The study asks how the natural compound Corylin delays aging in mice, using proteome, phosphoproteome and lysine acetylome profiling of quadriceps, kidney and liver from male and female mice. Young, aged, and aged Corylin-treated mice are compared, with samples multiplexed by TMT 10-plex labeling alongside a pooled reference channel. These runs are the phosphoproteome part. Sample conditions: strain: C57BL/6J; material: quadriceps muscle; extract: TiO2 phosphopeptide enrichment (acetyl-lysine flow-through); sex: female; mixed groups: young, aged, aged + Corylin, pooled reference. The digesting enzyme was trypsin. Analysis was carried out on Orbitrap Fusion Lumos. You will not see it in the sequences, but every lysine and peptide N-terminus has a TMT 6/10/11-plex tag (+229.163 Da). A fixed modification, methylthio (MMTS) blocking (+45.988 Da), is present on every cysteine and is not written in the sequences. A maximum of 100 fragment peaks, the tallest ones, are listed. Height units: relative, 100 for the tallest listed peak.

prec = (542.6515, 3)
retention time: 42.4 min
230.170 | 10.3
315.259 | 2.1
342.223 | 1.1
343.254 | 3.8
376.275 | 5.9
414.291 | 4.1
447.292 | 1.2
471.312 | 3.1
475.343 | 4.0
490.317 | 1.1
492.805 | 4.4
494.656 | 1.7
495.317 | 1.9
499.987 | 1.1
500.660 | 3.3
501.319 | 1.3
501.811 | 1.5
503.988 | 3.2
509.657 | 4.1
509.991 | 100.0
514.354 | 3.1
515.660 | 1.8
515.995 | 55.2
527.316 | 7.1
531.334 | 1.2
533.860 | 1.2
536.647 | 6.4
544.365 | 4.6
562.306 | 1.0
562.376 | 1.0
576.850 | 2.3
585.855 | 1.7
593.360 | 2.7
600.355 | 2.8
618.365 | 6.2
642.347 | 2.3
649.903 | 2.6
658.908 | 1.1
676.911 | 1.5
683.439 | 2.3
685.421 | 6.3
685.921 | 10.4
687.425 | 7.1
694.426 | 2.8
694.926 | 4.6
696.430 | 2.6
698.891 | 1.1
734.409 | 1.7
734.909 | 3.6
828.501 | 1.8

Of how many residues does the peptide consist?
Length: 10 residues.

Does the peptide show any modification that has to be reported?
Modified: yes (phosphorylation on S8).

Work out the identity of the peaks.
intact tag = 230.170; a1+ = 315.259; b1+ = 343.254; y1+ = 376.275; y2+ = 475.343; b7++ = 492.805; p-H3PO4+++ = 509.991; b8-H3PO4++ = 527.316; b3+ = 531.334; p-H2O+++ = 536.647; y3-H3PO4+ = 544.365; b9-H3PO4++ = 576.850; y9-H3PO4++ = 593.360; b4-H2O+ = 600.355; b4+ = 618.365; y3+ = 642.347; b6+ = 828.501

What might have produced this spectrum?
ISTSPIRS[Phospho]VK
Confidence: 95%

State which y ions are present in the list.
y1, y2 and y3.

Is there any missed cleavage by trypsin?
Uncut after R7; total 1.

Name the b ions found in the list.
b1, b3, b4, b6 and b7.

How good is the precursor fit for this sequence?
The calculated value is m/z 542.6512, and the resulting error is +0.5 ppm.